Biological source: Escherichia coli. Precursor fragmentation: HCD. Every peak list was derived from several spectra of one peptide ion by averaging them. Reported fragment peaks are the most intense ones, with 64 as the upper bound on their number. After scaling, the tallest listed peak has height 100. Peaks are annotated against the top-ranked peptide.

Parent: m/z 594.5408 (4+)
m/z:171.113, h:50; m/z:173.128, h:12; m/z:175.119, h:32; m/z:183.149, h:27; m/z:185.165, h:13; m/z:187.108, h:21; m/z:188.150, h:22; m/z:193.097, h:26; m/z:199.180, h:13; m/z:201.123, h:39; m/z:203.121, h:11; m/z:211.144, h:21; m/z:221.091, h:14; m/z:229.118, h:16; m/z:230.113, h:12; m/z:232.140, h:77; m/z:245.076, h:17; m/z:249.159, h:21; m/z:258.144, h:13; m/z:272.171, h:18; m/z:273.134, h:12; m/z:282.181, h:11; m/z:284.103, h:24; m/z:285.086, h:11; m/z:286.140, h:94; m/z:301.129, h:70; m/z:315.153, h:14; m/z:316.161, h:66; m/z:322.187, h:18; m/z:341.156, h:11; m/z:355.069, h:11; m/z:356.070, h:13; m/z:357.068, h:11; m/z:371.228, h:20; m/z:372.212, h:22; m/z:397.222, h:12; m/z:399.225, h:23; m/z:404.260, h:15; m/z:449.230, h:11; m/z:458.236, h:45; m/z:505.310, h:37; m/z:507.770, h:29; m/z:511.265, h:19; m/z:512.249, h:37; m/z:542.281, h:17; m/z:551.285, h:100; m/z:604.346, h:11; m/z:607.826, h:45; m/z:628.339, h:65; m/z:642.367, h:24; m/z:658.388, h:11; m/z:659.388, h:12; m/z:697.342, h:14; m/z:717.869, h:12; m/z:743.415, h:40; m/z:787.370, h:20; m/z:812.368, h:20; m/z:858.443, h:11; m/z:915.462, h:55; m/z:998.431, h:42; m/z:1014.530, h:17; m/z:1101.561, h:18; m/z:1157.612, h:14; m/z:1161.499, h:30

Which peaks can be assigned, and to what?
mz,ion
404.26,y3
505.31,y4
642.37,y5
743.42,y6
372.21,y6++
858.44,y7
915.46,y8
458.24,y8++
1014.53,y9
507.77,y9++
1101.56,y10
551.29,y10++
607.83,y11++
717.87,y13++
301.13,b2
511.27,b4
697.34,b5
812.37,b6
998.43,b8
1161.50,b9
449.23,y8-H2O++
542.28,y10-H2O++
273.13,a2
173.13,int. LS-CO
183.15,int. PL-CO
187.11,int. SV
193.10,int. GY-CO
201.12,int. LS
211.14,int. PL
221.09,int. GY
245.08,int. DE
397.22,int. PLW
512.25,int. PLWD

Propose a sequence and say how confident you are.
- YHPLWDEGYLSVGDTHTTRK - confident